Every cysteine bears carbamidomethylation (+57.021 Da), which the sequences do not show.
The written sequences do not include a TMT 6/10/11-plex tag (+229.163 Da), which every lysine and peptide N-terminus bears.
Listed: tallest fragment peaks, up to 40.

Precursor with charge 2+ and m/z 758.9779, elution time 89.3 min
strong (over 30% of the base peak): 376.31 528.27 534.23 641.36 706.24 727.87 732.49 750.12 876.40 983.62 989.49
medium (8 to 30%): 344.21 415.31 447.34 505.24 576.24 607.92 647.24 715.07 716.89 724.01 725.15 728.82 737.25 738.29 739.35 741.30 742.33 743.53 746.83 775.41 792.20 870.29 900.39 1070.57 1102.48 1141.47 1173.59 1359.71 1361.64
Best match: NALLTQISAK
Estimated probability: 0.99
Close rivals: n/a
Mods: only the fixed ones
Monoisotopic mass: 1515.9390 Da
Precursor mass error: +1.5 ppm
Matched intensity: 62%
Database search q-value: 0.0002
Measured neutral mass: 1515.941 Da
Residues whose order the peaks leave open: none
Explained peaks:
mz,ion
376.31,y1
447.34,y2
534.23,y3
647.24,y4
775.41,y5
876.40,y6
989.49,y7
1102.48,y8
1173.59,y9
344.21,b1
415.31,b2
528.27,b3
641.36,b4
742.33,b5
870.29,b6
983.62,b7
1070.57,b8
1141.47,b9
750.12,parent-H2O^2

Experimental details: Organism: Mus musculus. Enzyme used for proteolysis: trypsin. Fragmentation was done with CID. MS2 resolution: low (0.5 m/z tolerance).